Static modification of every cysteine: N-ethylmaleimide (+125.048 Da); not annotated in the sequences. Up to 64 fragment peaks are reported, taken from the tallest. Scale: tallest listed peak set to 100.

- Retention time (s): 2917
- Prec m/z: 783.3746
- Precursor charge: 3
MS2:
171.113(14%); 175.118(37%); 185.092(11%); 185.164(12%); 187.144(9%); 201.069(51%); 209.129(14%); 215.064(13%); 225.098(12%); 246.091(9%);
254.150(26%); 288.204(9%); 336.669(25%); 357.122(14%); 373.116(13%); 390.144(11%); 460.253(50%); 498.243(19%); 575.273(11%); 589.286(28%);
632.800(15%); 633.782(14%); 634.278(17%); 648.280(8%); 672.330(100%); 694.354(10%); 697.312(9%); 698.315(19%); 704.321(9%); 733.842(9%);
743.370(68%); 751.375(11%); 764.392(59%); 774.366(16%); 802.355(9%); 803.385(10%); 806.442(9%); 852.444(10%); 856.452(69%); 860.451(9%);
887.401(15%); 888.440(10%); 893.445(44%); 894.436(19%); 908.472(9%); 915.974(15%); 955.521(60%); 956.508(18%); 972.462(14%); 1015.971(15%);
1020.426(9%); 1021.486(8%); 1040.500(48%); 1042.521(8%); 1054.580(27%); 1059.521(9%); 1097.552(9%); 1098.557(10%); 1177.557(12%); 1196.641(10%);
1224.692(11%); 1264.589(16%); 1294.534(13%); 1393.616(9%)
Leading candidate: SGCQQAASEHGLVVIAPDTSPR
Assignment confidence: 90%
Chemical formula: C98H158N30O35S; Theoretical neutral mass: 2347.1227 Da; Intensity explained: 45%; Backbone bonds with an ion: 11 of 21; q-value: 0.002; Source protein: S-formylglutathione hydrolase (Esd, B0BNE5); Location: 65-86; Organism: Rattus norvegicus; Stretches of unproven order: S1-C3, A6-H10, G11-L12, T19-P21
Assigned peaks: 175.118 is y1, 460.253 is y4, 575.273 is y5, 672.330 is y6, 336.669 is y6^2, 743.370 is y7, 856.452 is y8, 955.521 is y9, 1054.580 is y10, 1224.692 is y12, 860.451 is y17^2, 373.116 is b3, 1294.534 is b12, 1393.616 is b13, 697.312 is b13^2, 803.385 is b15^2, 915.974 is y18-17^2, 171.113 is internal GL, 185.092 is internal SP, 357.122 is internal CQ

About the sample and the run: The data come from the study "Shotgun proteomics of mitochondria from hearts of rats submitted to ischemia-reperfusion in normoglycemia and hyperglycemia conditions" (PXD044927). organism=Rattus norvegicus. The sample: material: cardiac mitochondria; treatment: ex vivo ischemia-reperfusion; medium: hyperglycemic Krebs-Henseleit buffer. The proteins underwent trypsin digestion. Instrument = Q Exactive HF.